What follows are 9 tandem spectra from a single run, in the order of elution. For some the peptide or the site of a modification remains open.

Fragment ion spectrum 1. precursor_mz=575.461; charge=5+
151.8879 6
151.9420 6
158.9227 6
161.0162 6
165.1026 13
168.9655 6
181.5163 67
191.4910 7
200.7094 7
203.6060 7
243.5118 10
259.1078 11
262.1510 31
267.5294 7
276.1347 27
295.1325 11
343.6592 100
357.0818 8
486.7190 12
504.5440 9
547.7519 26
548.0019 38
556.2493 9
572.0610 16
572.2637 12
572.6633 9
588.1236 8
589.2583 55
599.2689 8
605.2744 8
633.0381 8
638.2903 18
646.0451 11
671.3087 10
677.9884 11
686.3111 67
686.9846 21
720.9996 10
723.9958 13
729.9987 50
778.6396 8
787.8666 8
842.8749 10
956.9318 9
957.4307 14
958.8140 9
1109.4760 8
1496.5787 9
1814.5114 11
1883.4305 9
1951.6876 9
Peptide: FQADIDRASHEHKDHGDVEPPDDSR [0.60]
Peak labels: 259.1078 is b2-NH3; 262.1510 is y2; 276.1347 is b2; 295.1325 is y5^2; 343.6592 is y6^2; 572.0610 is prec-NH3^5; 572.2637 is prec-NH3^5 13C; 589.2583 is y5; 686.3111 is y6; 686.9846 is b18^3; 729.9987 is b19^3

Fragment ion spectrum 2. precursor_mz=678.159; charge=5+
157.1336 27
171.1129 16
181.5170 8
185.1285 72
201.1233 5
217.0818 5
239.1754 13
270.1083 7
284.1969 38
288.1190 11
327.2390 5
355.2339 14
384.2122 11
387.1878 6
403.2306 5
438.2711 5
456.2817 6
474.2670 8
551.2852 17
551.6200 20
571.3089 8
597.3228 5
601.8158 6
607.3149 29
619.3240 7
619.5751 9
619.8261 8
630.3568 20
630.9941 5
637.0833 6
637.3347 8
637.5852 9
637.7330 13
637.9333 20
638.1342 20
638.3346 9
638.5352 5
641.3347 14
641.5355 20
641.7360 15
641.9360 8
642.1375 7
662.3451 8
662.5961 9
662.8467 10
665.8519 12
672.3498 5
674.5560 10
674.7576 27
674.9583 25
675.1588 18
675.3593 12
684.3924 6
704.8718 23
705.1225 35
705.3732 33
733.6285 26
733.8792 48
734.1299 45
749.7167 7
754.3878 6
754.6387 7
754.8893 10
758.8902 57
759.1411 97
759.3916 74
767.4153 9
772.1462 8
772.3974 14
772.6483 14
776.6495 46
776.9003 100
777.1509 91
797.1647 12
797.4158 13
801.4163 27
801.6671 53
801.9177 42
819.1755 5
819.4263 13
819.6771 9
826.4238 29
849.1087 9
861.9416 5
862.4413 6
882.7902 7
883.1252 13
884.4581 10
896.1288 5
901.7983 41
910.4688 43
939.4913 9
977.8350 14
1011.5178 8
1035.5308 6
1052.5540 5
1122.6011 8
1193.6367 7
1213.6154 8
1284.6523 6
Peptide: LAVATDLGTAARPSTAAPAPSHHAAAAAAHGVAGGAAK [0.99]
Modified residues: none
Chemical formula: C145H236N48O46
Bonds covered: 20 of 37
Protein: Uncharacterized protein (CHLRE_07g356050v5, A0A2K3DLM3)
Peak labels: 157.1336 is a2; 185.1285 is b2; 201.1233 is y2-NH3; 270.1083 is internal-ATD-H2O; 284.1969 is b3; 288.1190 is internal-ATD; 327.2390 is a4; 355.2339 is b4; 384.2122 is y9^2; 387.1878 is internal-VATD; 403.2306 is y5; 438.2711 is b5-H2O; 456.2817 is b5; 474.2670 is y6; 551.2852 is y19^3; 551.6200 is y19^3 13C; 571.3089 is b6; 597.3228 is y15^2; 607.3149 is y21^3; 630.3568 is y8; 630.9941 is y22^3; 641.3347 is y36^5; 641.5355 is y36^5 13C; 641.7360 is y36^5 13C2; 641.9360 is y36^5 13C3; 665.8519 is y16^2; 674.5560 is prec-H2O^5; 674.7576 is prec-NH3^5; 674.9583 is prec-NH3^5 13C; 675.1588 is prec-NH3^5 13C2; 675.3593 is prec-NH3^5 13C3; 684.3924 is b7; 704.8718 is b15-NH3^2; 705.3732 is b15-NH3^2 13C; 749.7167 is y26^3; 767.4153 is y9; 826.4238 is y19^2; 849.1087 is y29^3; 861.9416 is y20^2; 862.4413 is y20^2 13C; 882.7902 is y30^3; 883.1252 is y30^3 13C; 901.7983 is y31^3; 910.4688 is y21^2; 939.4913 is y32^3; 977.8350 is y33^3; 1011.5178 is y34^3; 1122.6011 is y14; 1193.6367 is y15

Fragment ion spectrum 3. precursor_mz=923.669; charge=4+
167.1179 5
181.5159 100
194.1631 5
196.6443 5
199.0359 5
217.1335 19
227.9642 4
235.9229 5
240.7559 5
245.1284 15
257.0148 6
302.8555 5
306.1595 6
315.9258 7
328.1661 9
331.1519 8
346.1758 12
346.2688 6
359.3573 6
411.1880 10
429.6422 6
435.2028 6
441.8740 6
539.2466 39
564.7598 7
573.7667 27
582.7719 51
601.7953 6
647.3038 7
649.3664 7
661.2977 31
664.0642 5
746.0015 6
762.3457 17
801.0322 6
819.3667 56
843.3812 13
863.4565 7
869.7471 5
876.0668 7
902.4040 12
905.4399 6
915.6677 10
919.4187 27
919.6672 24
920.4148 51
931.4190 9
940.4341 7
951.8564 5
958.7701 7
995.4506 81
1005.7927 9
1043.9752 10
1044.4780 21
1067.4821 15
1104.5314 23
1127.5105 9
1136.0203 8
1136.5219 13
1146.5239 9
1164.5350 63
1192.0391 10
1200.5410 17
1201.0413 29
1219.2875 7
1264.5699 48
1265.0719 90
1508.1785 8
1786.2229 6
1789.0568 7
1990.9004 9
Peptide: LALVDHPDQDPASYSHDQPPSEQPFTGTPEEMR [0.90]
Modified residues: none
Chemical formula: C159H235N43O57S
Bonds covered: 15 of 32
Protein: Uncharacterized protein (CHLRE_12g503450v5, A8IJK6)
Peak labels: 167.1179 is b2-H2O; 217.1335 is internal-PF-CO; 245.1284 is internal-PF; 306.1595 is y2; 328.1661 is internal-PFT-H2O; 331.1519 is y5^2; 346.1758 is internal-PFT; 411.1880 is internal-PPSE; 435.2028 is y3; 539.2466 is internal-PPSEQ; 573.7667 is y10-H2O^2; 582.7719 is y10^2; 649.3664 is b6; 661.2977 is y5; 762.3457 is y6; 819.3667 is y7; 843.3812 is b23^3; 902.4040 is y8-H2O; 919.4187 is prec-NH3^4; 919.6672 is prec-NH3^4 13C; 920.4148 is y8; 931.4190 is b17^2; 995.4506 is b18^2; 1043.9752 is b19^2; 1044.4780 is b19^2 13C; 1067.4821 is y9; 1104.5314 is b10; 1127.5105 is b21-NH3^2; 1136.0203 is b21^2; 1136.5219 is b21^2 13C; 1146.5239 is y10-H2O; 1164.5350 is y10; 1200.5410 is b22^2; 1201.0413 is b22^2 13C; 1264.5699 is b23^2; 1265.0719 is b23^2 13C

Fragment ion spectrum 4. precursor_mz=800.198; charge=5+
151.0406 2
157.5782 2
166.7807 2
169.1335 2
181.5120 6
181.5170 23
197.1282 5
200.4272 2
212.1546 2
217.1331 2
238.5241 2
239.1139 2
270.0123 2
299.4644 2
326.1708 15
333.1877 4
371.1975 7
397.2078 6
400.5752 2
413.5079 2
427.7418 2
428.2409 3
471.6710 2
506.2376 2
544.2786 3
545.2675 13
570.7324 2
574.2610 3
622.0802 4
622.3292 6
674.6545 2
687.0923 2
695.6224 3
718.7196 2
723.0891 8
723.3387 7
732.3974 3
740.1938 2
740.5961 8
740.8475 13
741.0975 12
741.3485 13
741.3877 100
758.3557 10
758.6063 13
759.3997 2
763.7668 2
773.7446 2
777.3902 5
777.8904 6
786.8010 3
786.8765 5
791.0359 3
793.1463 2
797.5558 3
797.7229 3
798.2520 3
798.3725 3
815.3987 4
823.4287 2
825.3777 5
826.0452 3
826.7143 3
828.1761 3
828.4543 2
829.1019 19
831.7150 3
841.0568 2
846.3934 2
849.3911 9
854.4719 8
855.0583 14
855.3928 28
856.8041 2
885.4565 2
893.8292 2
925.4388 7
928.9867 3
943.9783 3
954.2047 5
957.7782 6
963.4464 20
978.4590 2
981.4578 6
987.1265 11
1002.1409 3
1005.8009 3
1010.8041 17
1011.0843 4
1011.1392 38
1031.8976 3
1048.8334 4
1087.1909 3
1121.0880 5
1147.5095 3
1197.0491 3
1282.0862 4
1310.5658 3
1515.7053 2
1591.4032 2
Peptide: HTNLELLEHYGFVMQDNPHDTAPLDAALLPVPDSAR [0.90]
Modified residues: none
Chemical formula: C177H270N48O56S
Bonds covered: 11 of 35
Peak labels: 239.1139 is b2; 326.1708 is internal-PLD; 333.1877 is y3; 371.1975 is y7^2; 397.2078 is internal-APLD; 427.7418 is y8^2; 544.2786 is b9^2; 545.2675 is y5; 741.3877 is y7; 777.3902 is b13^2; 777.8904 is b13^2 13C; 815.3987 is y23^3; 854.4719 is y8; 855.0583 is b22^3; 855.3928 is b22^3 13C; 963.4464 is b25^3; 987.1265 is b26^3; 1010.8041 is b27^3; 1011.1392 is b27^3 13C; 1282.0862 is b22^2; 1515.7053 is b27^2

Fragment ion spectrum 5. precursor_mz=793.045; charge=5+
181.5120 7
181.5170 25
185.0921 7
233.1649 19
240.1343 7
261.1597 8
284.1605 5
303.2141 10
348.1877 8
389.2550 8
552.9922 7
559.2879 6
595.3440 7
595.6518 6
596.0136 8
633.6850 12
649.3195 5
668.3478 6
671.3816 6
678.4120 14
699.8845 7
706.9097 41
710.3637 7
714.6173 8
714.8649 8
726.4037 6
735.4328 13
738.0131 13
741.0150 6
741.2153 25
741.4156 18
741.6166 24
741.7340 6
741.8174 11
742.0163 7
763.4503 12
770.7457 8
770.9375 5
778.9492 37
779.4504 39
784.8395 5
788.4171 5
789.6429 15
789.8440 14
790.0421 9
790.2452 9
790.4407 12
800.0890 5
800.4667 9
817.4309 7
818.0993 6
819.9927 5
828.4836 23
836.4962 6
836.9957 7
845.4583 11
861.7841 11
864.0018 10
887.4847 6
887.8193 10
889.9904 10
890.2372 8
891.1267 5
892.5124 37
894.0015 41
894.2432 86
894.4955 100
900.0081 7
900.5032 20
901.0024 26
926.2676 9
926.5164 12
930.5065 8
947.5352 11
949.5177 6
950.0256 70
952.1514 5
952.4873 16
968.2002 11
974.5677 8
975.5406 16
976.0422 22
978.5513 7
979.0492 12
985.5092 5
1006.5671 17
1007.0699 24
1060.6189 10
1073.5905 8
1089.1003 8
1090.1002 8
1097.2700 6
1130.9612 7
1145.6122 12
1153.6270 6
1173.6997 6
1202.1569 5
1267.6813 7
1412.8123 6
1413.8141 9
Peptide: FLKPSVAGFLLQKELDYLDGAVSNPKRPFVAIVGGSK [0.99]
Modified residues: none
Chemical formula: C185H294N46O50
Bonds covered: 22 of 36
Peak labels: 233.1649 is a2; 261.1597 is b2; 284.1605 is internal-PSV; 348.1877 is y4; 389.2550 is b3; 559.2879 is internal-PSVAGF; 595.3440 is y18^3; 633.6850 is y19^3; 671.3816 is y20^3; 678.4120 is y13^2; 735.4328 is y14^2; 741.0150 is y35^5; 778.9492 is y15^2; 779.4504 is y15^2 13C; 789.6429 is prec-NH3^5; 789.8440 is prec-NH3^5 13C; 790.0421 is prec-NH3^5 13C2; 790.2452 is prec-NH3^5 13C3; 800.4667 is b8; 828.4836 is y16^2; 836.4962 is b15^2; 836.9957 is b15^2 13C; 864.0018 is y17^2; 887.4847 is y25^3; 887.8193 is y25^3 13C; 892.5124 is y18^2; 894.0015 is b16^2; 930.5065 is b9-NH3; 947.5352 is b9; 950.0256 is y19^2; 974.5677 is y10; 975.5406 is b17^2; 976.0422 is b17^2 13C; 1006.5671 is y20^2; 1007.0699 is y20^2 13C; 1060.6189 is b10; 1073.5905 is y30^3; 1097.2700 is y31^3; 1145.6122 is y22^2; 1153.6270 is b21^2; 1173.6997 is b11; 1202.1569 is y23^2

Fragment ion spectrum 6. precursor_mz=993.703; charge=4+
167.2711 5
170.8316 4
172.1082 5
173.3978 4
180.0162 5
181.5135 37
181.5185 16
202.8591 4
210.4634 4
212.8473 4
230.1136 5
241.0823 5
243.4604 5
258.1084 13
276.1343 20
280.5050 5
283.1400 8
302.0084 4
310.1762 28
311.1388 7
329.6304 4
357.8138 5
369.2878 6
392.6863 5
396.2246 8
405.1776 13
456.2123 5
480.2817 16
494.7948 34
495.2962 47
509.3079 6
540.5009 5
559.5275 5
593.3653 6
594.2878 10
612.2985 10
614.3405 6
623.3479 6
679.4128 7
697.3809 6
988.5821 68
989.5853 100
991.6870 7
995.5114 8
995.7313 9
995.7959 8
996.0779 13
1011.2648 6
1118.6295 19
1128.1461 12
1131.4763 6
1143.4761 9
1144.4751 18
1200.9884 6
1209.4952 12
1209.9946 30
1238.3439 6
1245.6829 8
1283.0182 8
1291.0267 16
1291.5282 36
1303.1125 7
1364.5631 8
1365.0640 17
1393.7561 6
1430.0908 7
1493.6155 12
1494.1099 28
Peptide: EKEPQPPNLDFEM(ox)DPEDEEMYFQEPGQLLAVYK [0.45] / EKEPQPPNLDFEMDPEDEEM(ox)YFQEPGQLLAVYK [0.15]
The fragments leave the site open.
Peak labels under the best match: 283.1400 is internal-PGQ; 310.1762 is y2; 396.2246 is internal-PGQL; 405.1776 is internal-FQE; 480.2817 is y4; 494.7948 is y9^2; 509.3079 is internal-PGQLL; 593.3653 is y5; 594.2878 is b5-H2O; 612.2985 is b5; 614.3405 is y11-H2O^2; 623.3479 is y11^2; 988.5821 is y9; 1143.4761 is b19^2; 1245.6829 is y11

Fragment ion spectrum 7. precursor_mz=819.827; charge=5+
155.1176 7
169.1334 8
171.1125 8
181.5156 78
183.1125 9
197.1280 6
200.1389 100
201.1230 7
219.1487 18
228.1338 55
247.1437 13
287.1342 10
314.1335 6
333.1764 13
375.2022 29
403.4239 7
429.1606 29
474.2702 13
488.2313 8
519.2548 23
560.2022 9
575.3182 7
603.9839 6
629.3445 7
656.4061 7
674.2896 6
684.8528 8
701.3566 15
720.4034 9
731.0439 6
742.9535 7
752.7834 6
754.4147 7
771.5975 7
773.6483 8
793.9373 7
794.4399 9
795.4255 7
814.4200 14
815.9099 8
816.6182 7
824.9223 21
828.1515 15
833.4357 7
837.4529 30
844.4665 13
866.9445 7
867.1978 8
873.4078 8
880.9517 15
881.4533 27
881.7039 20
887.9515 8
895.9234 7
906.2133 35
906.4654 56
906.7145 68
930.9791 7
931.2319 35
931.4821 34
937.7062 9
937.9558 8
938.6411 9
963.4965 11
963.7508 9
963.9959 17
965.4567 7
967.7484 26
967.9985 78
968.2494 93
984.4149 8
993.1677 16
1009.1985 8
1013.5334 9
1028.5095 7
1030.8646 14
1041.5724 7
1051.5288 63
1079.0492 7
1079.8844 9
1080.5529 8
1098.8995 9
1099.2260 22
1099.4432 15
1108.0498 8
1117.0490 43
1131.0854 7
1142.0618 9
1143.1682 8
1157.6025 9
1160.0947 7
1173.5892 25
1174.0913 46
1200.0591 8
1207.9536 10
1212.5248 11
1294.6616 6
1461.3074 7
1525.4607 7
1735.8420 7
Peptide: NIFVTGGLGFIGSHTVLVLLEHGATVHLIDNM(ox)ANSFER [0.90]
Modified residues: oxidation on M32
Chemical formula: C184H288N50O54S
Bonds covered: 10 of 37
Protein: UDP-glucose 4-epimerase (CHLRE_04g214502v5, A8J9S9)
Peak labels: 200.1389 is a2; 228.1338 is b2; 287.1342 is y2-NH3; 375.2022 is b3; 474.2702 is b4; 488.2313 is y12^3; 575.3182 is b5; 895.9234 is y16^2; 984.4149 is y8; 1099.4432 is y9; 1142.0618 is y20^2; 1207.9536 is y34^3; 1212.5248 is y10

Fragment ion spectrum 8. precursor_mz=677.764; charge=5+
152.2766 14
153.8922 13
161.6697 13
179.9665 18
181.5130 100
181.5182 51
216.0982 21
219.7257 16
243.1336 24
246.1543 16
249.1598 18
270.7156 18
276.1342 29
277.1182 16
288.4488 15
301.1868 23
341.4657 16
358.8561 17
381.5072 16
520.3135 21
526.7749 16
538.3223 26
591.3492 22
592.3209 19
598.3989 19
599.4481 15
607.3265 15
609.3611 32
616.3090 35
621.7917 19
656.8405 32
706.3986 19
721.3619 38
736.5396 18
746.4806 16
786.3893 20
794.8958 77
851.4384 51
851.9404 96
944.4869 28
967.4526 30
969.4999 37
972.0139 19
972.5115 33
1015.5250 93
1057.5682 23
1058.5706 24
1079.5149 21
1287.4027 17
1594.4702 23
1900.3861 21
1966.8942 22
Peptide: ELLVTAPGLGQYISGAILFEETLYQSTASGKK [0.90]
Modified residues: none
Chemical formula: C154H246N36O49
Bonds covered: 10 of 31
Protein: Fructose-bisphosphate aldolase 1, chloroplastic (ALDCHL, Q42690)
Peak labels: 216.0982 is internal-SGA; 243.1336 is b2; 538.3223 is b5-H2O; 591.3492 is y6; 592.3209 is y11^2; 609.3611 is b6-H2O; 616.3090 is internal-PGLGQY; 656.8405 is y12^2; 721.3619 is y13^2; 786.3893 is y14-NH3^2; 794.8958 is y14^2; 851.4384 is y15^2; 851.9404 is y15^2 13C; 969.4999 is y9; 972.0139 is y18^2; 972.5115 is y18^2 13C; 1015.5250 is y19^2

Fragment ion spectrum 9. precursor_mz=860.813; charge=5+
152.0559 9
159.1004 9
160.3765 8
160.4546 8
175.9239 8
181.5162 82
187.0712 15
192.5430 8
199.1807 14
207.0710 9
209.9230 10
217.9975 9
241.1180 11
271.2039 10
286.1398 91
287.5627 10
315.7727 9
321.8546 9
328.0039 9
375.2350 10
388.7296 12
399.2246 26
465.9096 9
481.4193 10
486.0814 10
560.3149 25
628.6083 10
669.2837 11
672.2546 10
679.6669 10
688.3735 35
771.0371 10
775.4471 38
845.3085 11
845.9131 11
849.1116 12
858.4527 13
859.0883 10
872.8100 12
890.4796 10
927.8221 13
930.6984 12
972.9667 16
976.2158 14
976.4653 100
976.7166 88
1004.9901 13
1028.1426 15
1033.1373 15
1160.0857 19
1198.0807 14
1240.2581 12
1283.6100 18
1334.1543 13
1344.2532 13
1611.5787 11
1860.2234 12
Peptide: DAVIPSPTAC(cam)LEEMHAMLPALAADLFHEFM(ox)STVQNALSR [0.30] / DAVIPSPTAC(cam)LEEMHAM(ox)LPALAADLFHEFMSTVQNALSR [0.15] / DAVIPSPTAC(cam)LEEM(ox)HAMLPALAADLFHEFMSTVQNALSR [0.15]
The fragments leave the site open.
Peak labels under the best match: 187.0712 is b2; 286.1398 is b3; 375.2350 is y3; 399.2246 is b4; 560.3149 is y5; 688.3735 is y6

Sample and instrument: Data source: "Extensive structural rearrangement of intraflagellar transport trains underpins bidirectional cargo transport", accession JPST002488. The sample was taken from Chlamydomonas reinhardtii. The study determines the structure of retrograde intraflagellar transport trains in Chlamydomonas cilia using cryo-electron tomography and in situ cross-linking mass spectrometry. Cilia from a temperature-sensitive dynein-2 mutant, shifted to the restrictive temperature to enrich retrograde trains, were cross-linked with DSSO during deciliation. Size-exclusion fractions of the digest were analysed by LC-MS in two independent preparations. Sample details: strain: CC-4422 (dhc1b-3, mt+); genotype: dhc1b-3 temperature-sensitive dynein-2 heavy chain mutant; material: cilia; treatment: 34 °C for 10 hours, in situ DSSO cross-linking; medium: Tris-acetate-phosphate (TAP); extract: DSSO cross-linked peptides, size exclusion chromatography fraction; fraction: SEC B2. Proteins were subjected to digestion with trypsin. MS/MS acquired on Orbitrap Eclipse.